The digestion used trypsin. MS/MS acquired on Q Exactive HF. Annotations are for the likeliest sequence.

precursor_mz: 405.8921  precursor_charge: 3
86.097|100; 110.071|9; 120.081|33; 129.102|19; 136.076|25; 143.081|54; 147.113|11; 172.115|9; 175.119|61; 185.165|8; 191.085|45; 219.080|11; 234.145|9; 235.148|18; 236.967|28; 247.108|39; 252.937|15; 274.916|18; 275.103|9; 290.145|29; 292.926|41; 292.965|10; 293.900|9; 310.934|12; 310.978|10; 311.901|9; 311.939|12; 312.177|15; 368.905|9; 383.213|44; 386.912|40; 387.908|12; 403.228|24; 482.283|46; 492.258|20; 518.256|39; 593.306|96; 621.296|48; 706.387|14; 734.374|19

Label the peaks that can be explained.
175.12 y1 +R | 312.18 y2 +H | 383.21 y3 +A | 482.28 y4 +V | 621.30 b5 | 734.37 b6 +I | 593.31 a5 | 706.39 a6 | 86.10 immonium L/I | 110.07 immonium H | 120.08 immonium F

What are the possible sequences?
DRTTFIVAHR (secure)

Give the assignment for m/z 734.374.
Assignment for m/z 734.374: b6, i.e. the first 6 residues (DRTTFI), charge 1+.

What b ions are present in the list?
b5 and b6.

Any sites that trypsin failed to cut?
1 missed: after R2.